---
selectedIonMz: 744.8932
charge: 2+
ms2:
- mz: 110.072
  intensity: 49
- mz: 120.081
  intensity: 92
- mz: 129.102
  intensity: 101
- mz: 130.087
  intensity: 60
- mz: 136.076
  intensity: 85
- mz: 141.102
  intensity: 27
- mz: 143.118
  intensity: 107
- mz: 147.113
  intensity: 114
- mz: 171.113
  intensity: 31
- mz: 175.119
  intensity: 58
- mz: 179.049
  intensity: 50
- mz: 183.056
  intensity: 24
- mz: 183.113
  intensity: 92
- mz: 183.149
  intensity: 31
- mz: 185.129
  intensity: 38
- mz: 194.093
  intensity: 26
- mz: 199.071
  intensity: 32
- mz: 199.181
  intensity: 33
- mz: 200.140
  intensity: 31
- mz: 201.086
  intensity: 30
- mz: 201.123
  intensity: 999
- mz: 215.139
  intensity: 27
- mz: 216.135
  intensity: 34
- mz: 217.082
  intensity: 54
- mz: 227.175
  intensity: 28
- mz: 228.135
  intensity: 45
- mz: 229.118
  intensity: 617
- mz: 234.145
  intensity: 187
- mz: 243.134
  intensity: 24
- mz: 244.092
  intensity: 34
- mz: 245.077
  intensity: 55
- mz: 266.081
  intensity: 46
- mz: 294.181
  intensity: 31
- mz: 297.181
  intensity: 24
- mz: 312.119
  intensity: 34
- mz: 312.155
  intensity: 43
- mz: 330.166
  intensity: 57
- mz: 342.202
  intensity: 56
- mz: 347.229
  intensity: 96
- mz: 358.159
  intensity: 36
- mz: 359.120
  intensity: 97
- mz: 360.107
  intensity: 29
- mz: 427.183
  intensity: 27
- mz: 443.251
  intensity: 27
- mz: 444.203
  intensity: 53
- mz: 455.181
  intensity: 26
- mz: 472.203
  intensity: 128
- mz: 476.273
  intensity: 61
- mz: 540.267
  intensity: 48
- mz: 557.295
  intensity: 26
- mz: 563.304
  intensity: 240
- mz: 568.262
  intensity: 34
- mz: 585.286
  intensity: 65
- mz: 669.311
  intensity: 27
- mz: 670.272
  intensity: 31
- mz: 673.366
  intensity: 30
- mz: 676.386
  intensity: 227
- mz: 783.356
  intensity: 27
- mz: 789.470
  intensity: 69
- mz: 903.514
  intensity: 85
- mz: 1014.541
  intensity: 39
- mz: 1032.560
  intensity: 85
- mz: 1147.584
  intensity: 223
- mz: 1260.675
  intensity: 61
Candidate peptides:
* DLLDENILSEISK | 50%
* DLIDENILSEISK | 50%
The sequence fits with Ile and with Leu.
Marked peaks under the best match: 147.113 y1; 234.145 y2; 347.229 y3; 476.273 y4; 563.304 y5; 676.386 y6; 789.470 y7; 903.514 y8; 1032.560 y9; 1147.584 y10; 1260.675 y11; 229.118 b2; 342.202 b3; 129.102 y1-H2O; 130.087 y1-NH3; 216.135 y2-H2O; 443.251 y8-H2O 2+; 1014.541 y9-H2O; 568.262 b5-H2O; 201.123 a2; 199.071 int. SE-H2O; 199.181 int. LL-CO; 200.140 int. NI-CO; 215.139 int. EI-CO; 217.082 int. SE; 227.175 int. LL; 228.135 int. NI; 243.134 int. EI; 244.092 int. EN; 245.077 int. DE; 312.155 int. LSE-H2O; 330.166 int. LSE; 358.159 int. LDE; 359.120 int. DEN; 472.203 int. LDEN

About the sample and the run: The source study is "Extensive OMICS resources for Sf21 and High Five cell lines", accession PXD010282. Species listed for the study: Spodoptera frugiperda and Trichoplusia ni. Recorded for this sample: strain: Sf21; material: cells; extract: tryptic peptides, high pH reversed-phase prefractionated; method: MaxQuant Andromeda peak list, HCD FTMS. Peptides were generated by digestion with trypsin. Note that fragments of known charge are reported as if singly charged.